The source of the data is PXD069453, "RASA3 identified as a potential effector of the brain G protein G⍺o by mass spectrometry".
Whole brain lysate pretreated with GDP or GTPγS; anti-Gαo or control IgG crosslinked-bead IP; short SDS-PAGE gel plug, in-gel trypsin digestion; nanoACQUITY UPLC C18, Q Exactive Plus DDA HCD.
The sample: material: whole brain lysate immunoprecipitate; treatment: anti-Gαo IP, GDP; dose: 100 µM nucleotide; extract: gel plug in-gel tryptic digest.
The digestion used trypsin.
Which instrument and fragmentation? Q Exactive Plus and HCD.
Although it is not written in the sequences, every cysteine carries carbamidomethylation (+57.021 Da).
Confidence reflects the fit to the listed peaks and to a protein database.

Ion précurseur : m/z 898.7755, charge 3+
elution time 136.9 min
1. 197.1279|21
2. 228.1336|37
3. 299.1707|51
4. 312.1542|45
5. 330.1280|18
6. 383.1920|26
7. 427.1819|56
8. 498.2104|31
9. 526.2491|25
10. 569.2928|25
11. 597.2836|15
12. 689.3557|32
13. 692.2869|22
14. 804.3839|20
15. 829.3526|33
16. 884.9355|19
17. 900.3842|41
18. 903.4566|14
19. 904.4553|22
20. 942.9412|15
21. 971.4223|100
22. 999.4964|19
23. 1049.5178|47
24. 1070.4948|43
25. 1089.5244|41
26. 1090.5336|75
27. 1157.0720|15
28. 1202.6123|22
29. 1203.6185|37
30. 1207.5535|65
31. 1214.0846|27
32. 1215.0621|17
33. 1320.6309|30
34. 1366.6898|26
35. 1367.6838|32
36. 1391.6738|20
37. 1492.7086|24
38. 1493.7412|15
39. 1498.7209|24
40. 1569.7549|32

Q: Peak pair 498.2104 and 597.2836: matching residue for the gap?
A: The spacing comes out at 99.0732. That corresponds to valine (V), residue mass 99.0684.

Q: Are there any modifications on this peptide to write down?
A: Negative.

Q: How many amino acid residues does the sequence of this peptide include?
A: Its length is 24 residues.

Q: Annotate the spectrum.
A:
m/z 197.1279: internal PV
m/z 312.1542: internal PVD
m/z 330.1280: internal VDD
m/z 383.1920: b4
m/z 427.1819: internal PVDD
m/z 498.2104: b5
m/z 526.2491: internal PVDDV
m/z 569.2928: a6
m/z 597.2836: b6
m/z 692.2869: y5
m/z 829.3526: y6
m/z 884.9355: y15(2+)
m/z 900.3842: y7
m/z 971.4223: y8
m/z 1049.5178: y18(2+)
m/z 1070.4948: y9
m/z 1089.5244: b10
m/z 1090.5336: y19-NH3(2+)
m/z 1202.6123: b11
m/z 1207.5535: y10
m/z 1214.0846: y21(2+)
m/z 1320.6309: y11
m/z 1391.6738: y12
m/z 1492.7086: y13

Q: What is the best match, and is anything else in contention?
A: APVDDVTLDYLTALHVAAHCGHYR - 99%
Probably mixed in: VQAMYIWVDGTGEGLR/2 at m/z 897.95, with b2 228.1336, b3 299.1707, y7 689.3557, y8 804.3839, y9 903.4566